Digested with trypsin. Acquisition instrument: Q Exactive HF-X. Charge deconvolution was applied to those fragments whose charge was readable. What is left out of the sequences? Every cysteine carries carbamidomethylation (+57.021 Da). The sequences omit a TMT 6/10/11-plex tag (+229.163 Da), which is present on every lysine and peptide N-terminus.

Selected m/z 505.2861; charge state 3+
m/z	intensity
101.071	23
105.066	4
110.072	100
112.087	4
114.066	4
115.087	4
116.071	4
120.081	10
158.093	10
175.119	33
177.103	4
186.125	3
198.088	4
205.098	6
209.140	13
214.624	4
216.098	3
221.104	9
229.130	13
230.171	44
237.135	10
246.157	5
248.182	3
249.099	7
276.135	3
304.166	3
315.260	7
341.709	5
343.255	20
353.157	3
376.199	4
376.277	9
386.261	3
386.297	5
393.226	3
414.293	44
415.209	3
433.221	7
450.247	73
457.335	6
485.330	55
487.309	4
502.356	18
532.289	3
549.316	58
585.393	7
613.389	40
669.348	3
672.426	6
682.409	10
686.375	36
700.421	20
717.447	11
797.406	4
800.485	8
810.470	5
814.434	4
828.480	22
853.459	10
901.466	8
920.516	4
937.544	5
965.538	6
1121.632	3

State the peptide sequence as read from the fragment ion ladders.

The precursor at m/z 505.2861, charge 3+, has a neutral mass of 1512.836 Da.

The y-ion series, read from the C-terminus, with a start of 19.018 (water plus a proton):
y1 175.119: +156.101 = R
y2 246.157: +71.038 = A
y3 393.226: +147.069 = F
y4 450.247: +57.021 = G
y5 549.316: +99.069 = V
y6 686.375: +137.059 = H
y7 814.434: +128.059 = Q
y8 901.466: +87.032 = S
Gap from the last y ion to MH+: 612.38 = an unresolved gap

Series: b; read from: N-terminus; start: a proton (1.007):
b1 343.255: +342.248 = L/I with the terminal +229.16
b2 414.293: +71.038 = A
b3 485.330: +71.037 = A
b4 613.389: +128.059 = Q
b5 700.421: +87.032 = S
b6 828.480: +128.059 = Q
b7 965.538: +137.058 = H
b? 1121.632: +156.094 = tentatively R, or G + V, order unknown
From the last b ion to the whole peptide (MH+, less water): 374.20 = an unresolved gap

The sequence assigned to this spectrum is LAAQSQHVGFAR, and its computed mass is 1512.836 Da. Telling L from I takes more than these masses.

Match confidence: 0.99
Fragment matches:
- imm Q, 101.071
- imm H, 110.072
- imm R-NH3, 112.087
- imm F, 120.081
- y1-NH3, 158.093
- y1, 175.119
- internal GF-CO, 177.103
- internal QS-H2O, 198.088
- internal GF, 205.098
- internal HV-CO, 209.140
- internal QS, 216.098
- y2-NH3, 229.130
- whole tag, 230.171
- internal HV, 237.135
- y2, 246.157
- internal GFA, 276.135
- internal VGF, 304.166
- a1, 315.260
- b1, 343.255
- internal SQH, 353.157
- y3-NH3, 376.199
- a2, 386.297
- y3, 393.226
- b2, 414.293
- y4-NH3, 433.221
- y4, 450.247
- a3, 457.335
- b3, 485.330
- y5-NH3, 532.289
- y5, 549.316
- a4, 585.393
- b4, 613.389
- y6-NH3, 669.348
- a5, 672.426
- b5-H2O, 682.409
- y6, 686.375
- b5, 700.421
- y7-NH3, 797.406
- a6, 800.485
- b6-H2O, 810.470
- y7, 814.434
- b6, 828.480
- y8, 901.466
- a7, 937.544
- b7, 965.538
- b9, 1121.632